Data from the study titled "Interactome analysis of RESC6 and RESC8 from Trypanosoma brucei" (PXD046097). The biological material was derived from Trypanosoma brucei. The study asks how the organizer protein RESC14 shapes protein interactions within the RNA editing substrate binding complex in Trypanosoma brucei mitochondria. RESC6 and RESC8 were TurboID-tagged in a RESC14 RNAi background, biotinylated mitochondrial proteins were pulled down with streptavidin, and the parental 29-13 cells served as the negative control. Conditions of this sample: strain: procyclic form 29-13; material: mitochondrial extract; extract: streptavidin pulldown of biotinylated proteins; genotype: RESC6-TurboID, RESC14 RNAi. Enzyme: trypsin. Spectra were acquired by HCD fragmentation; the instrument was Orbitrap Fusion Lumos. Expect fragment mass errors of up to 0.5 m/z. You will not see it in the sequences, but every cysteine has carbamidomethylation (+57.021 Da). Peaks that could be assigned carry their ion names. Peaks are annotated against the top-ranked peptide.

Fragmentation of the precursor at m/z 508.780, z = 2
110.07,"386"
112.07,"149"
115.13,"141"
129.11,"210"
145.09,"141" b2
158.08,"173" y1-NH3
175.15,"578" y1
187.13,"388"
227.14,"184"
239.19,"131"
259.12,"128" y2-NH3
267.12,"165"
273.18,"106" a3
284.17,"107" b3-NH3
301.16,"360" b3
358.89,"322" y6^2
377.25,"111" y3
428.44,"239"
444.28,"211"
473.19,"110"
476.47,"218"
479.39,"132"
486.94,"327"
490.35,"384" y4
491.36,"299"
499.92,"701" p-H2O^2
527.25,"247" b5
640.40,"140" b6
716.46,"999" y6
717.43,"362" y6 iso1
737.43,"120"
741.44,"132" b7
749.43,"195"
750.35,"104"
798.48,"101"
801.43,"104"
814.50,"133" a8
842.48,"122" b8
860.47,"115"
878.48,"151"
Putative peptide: GSRPEITTR (secure, 99%)
Elemental formula: C41H73N15O15
Calculated mass: 1015.5411 Da
Intensity explained: 56%
Bond coverage: 6 of 8
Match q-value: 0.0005
Taxon: Trypanosoma brucei